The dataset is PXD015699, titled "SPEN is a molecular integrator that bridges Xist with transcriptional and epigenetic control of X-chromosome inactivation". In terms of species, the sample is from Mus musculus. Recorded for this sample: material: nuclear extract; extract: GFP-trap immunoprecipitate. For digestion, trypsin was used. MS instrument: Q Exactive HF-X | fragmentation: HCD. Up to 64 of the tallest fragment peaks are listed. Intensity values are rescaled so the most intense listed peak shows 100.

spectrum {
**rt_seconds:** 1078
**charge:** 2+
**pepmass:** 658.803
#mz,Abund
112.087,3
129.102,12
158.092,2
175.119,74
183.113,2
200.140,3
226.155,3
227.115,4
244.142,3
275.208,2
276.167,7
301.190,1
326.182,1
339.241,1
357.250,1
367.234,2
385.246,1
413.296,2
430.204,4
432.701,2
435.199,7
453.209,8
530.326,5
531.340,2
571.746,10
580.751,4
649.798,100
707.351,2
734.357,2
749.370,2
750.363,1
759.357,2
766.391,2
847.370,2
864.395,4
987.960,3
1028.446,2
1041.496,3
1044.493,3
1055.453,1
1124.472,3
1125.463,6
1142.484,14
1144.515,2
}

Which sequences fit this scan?
SRGEYRDYDR
Chance of being right: 99%

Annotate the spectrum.
175.12: y1
453.21: y3
244.14: b2
430.20: b4
749.37: b6
864.40: b7
432.70: b7++
1142.48: b9
571.75: b9++
158.09: y1-NH3
435.20: y3-H2O
1055.45: y8-H2O
227.12: b2-NH3
847.37: b7-NH3
1124.47: b9-H2O
1125.46: b9-NH3
649.80: parent-H2O++
112.09: immonium R-NH3